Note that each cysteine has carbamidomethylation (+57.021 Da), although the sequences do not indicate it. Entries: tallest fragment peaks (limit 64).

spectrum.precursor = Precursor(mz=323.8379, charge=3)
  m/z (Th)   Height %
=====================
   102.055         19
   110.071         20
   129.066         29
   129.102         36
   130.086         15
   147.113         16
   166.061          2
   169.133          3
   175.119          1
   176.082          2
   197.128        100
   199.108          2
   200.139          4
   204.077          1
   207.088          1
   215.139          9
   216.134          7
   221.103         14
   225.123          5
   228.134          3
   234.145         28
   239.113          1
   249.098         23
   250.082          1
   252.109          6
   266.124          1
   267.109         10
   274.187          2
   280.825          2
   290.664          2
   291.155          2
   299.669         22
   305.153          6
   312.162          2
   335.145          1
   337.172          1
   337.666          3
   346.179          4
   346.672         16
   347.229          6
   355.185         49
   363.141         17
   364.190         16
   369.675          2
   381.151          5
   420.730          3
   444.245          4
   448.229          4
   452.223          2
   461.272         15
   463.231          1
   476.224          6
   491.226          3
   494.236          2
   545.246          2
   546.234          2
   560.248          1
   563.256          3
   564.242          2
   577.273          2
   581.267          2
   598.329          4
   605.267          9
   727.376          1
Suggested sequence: EIEHNLSK 99%
Modified residues: none
Chemical formula: C41H68N12O15
Theoretical neutral mass: 968.4927 Da
Bonds covered: 7 of 7
Protein match: DNA repair protein RAD50 (RAD50, Q92878)
Location: 257-264
Precursor neutral mass: 968.492 Da
Order not shown by the fragments: none
Annotated peaks:
  102.055 a1
  110.071 immonium H
  129.102 y1-H2O
  130.086 y1-NH3
  147.113 y1
  200.139 internal NL-CO
  215.139 a2
  216.134 y2-H2O
  225.123 b2-H2O
  228.134 internal NL
  234.145 y2
  239.113 internal EH-CO
  249.098 internal EH-H2O
  252.109 internal HN
  267.109 internal EH
  280.825 y7^3
  290.664 y5-H2O^2
  291.155 y5-NH3^2
  299.669 y5^2
  347.229 y3
  355.185 y6-H2O^2
  363.141 internal EHN-H2O
  364.190 y6^2
  381.151 internal EHN
  420.730 y7^2
  444.245 y4-NH3
  452.223 internal HNLS
  461.272 y4
  491.226 b4-H2O
  494.236 internal IEHN
  598.329 y5
  605.267 b5-H2O
  727.376 y6

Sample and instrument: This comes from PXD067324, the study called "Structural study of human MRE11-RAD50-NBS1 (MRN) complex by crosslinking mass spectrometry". The sample comes from Homo sapiens. Crosslinking mass spectrometry of purified recombinant human MRE11-RAD50-NBS1 (MRN) complex bound to DNA in the presence of ATM, to support cryo-EM structural models of DNA end sensing. One crosslinked gel sample was injected twice with two stepped collision energy settings. Experimental condition: material: purified recombinant MRN complex with ATM and DNA; strain: Expi293F (expression host); treatment: BS3 crosslinking with 80 bp dsDNA, ATP and ATM; extract: in-gel trypsin digest. Digestion enzyme: trypsin. Data were collected on Orbitrap Exploris 480. Processing: isotope clusters collapsed and converted to charge 1; other peaks left as measured.